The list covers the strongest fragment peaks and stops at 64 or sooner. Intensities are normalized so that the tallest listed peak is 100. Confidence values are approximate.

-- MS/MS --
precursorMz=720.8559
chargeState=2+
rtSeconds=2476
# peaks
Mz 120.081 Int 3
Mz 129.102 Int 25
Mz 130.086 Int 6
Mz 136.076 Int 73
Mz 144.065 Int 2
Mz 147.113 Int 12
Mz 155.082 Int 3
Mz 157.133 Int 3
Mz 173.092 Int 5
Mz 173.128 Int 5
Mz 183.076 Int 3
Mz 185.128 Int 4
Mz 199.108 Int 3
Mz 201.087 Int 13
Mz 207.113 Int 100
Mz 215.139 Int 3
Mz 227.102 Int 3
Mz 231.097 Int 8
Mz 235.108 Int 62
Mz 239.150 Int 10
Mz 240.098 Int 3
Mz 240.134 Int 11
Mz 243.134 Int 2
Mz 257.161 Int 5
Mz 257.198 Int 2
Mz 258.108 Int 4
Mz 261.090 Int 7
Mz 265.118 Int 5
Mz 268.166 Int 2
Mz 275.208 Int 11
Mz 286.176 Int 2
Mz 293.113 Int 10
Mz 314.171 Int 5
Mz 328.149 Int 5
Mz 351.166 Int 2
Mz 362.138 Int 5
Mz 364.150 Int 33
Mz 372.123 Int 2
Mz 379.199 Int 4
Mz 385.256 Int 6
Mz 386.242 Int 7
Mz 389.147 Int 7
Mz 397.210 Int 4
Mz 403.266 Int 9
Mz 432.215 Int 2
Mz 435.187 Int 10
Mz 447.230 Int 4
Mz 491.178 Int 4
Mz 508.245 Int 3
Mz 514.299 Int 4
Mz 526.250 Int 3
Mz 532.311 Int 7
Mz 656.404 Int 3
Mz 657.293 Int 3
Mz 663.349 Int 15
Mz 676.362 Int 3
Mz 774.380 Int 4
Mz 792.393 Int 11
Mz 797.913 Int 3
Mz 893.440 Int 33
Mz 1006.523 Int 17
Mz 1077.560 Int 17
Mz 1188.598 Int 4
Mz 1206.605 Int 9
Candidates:
- AYEALTEMEQKK	secure, 99%
Calculated mass: 1439.6966 Da
Intensity explained: 87%
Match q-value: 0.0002
Protein's organism: Treponema denticola
Stretches of unproven order: A1-Y2
Labelled peaks: y1-H2O 129.10, y1-NH3 130.09, imm. Y 136.08, y1 147.11, internal-AL-CO 157.13, internal-EA-CO 173.09, internal-EA-H2O 183.08, internal-AL 185.13, internal-EA 201.09, a2 207.11, internal-LT 215.14, internal-TE 231.10, b2 235.11, internal-EQ-H2O 240.10, internal-QK 257.16, y2-H2O 257.20, internal-EQ 258.11, internal-EM 261.09, internal-YE-CO 265.12, internal-ALT-H2O 268.17, y2 275.21, internal-ALT 286.18, internal-YE 293.11, internal-EAL 314.17, internal-TEM 362.14, b3 364.15, y3-H2O 385.26, y3-NH3 386.24, internal-MEQ 389.15, y3 403.27, b4 435.19, internal-TEME 491.18, y4-H2O 514.30, y4 532.31, y5 663.35, y6-H2O 774.38, y6 792.39, y7 893.44, y8 1006.52, y9 1077.56, y10-H2O 1188.60, y10 1206.61

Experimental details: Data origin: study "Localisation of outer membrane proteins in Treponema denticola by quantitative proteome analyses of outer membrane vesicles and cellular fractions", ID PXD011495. Biological source: Treponema denticola ATCC 35405. enzyme=trypsin. Instrument | Q Exactive.